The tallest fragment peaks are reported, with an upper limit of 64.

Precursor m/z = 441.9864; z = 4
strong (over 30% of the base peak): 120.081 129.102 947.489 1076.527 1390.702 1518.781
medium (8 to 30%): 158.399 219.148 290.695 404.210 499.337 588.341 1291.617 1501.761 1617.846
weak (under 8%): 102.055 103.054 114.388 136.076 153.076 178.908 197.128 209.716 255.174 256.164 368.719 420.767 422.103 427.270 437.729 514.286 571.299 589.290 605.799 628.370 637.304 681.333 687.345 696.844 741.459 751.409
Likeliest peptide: FVKVNTEAERELSSR (99%)
Modified residues: none
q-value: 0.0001
Protein match: Thioredoxin 2 (trxC, P0AGG6)
Matched peaks:
imm. E 102.055
imm. F 120.081
a2 219.148
p-NH3^4 437.729
b5 588.341
y10^2 589.290
y11-H2O^2 637.304
y8 947.489
y9 1076.527
y11 1291.617
y13-NH3 1501.761
y13 1518.781
y14 1617.846

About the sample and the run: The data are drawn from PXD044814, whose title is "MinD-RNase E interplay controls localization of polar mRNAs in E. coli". The sample was obtained from Escherichia coli. Minicells purified and lysed; anti-GFP pull-down of MS2-GFP-bound mRNA-protein complexes; on-bead trypsin digestion, C18 stage tips; nano-UPLC (Easy-nLC1000) 240-min gradient on Q Exactive Plus, HCD; MaxQuant/Perseus analysis. Experimental condition: strain: chi1488 (minicell-producing); material: minicells (cell poles); extract: anti-GFP pull-down of MS2-GFP-bound RNA, on-bead tryptic digest. Peptides were produced with trypsin as the protease. The instrument in this experiment was Q Exactive Plus. Where isotope peaks gave a fragment's charge, it was converted to its singly charged m/z.